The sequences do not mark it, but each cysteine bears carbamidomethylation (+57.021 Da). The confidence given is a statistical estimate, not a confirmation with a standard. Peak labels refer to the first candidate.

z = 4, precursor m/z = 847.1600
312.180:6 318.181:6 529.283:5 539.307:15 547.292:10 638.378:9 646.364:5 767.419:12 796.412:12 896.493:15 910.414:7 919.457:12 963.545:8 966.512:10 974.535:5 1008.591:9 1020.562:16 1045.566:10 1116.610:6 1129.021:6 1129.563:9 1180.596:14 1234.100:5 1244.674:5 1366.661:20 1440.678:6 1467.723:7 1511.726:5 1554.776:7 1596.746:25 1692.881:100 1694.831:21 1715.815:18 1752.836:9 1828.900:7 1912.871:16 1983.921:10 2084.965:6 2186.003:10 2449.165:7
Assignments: 312.180 is y2; 318.181 is b3; 529.283 is b6-H2O; 539.307 is y5; 547.292 is b6; 638.378 is y6; 646.364 is b7; 767.419 is y7; 919.457 is b10; 963.545 is y9; 1020.562 is y10; 1129.021 is y22²⁺; 1180.596 is y11; 1234.100 is y24²⁺; 1366.661 is y13; 1596.746 is y15; 1752.836 is y17; 1912.871 is y18; 1983.921 is y19; 2084.965 is y20; 2186.003 is y21; 2449.165 is y24-H2O
Candidates:
  VAFASAVSDAPLATTACGVTEGECGPVEVGAVHR - almost certain, 99%
Calculated monoisotopic mass: 3384.6078 Da
Intensity explained: 47%
Organism: Streptomyces rimosus
Observed mass: 3384.611 Da
Residues whose order the peaks leave open: V1-F3, A4-A6, S8-A10, P11-L12, G18-V19, T20-E21, G22-E23, P26-V27, G30-V32, H33-R34

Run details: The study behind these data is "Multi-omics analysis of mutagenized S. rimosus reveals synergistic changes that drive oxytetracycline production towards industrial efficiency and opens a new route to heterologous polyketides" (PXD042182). The sample under study is from Streptomyces rimosus subsp. rimosus. Sample details: material: cells. Digestion of the proteins employed trypsin. Data were collected on Q Exactive HF. The software merged each recognised isotope cluster into one peak at charge 1.